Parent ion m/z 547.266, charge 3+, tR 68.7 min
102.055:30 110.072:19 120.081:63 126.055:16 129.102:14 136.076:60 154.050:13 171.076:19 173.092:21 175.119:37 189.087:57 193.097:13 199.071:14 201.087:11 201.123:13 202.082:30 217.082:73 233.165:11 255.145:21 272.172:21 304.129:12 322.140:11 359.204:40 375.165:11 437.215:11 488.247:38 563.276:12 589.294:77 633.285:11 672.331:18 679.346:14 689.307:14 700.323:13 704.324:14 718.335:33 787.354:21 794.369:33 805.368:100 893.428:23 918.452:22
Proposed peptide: SEIGYTALSETESPR [0.99]
Mods: none
Calculated monoisotopic mass: 1638.7737 Da
Share of listed intensity explained: 68%
Neutral mass: 1638.776 Da
Residues whose order the peaks leave open: S1-E2, I3-A7
Matched peaks: 102.055 [E immonium]; 136.076 [Y immonium]; 173.092 [TA internal]; 175.119 [y1]; 189.087 [a2]; 199.071 [b2-H2O]; 201.123 [LS internal]; 217.082 [b2]; 255.145 [y2-NH3]; 272.172 [y2]; 304.129 [GYT-H2O internal]; 322.140 [GYT internal]; 359.204 [y3]; 488.247 [y4]; 589.294 [y5]; 633.285 [b6-H2O]; 700.323 [y6-H2O]; 704.324 [b7-H2O]; 718.335 [y6]; 787.354 [y7-H2O]; 805.368 [y7]; 918.452 [y8]

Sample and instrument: The material is from Homo sapiens. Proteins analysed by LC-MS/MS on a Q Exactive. Precursor fragmentation: HCD.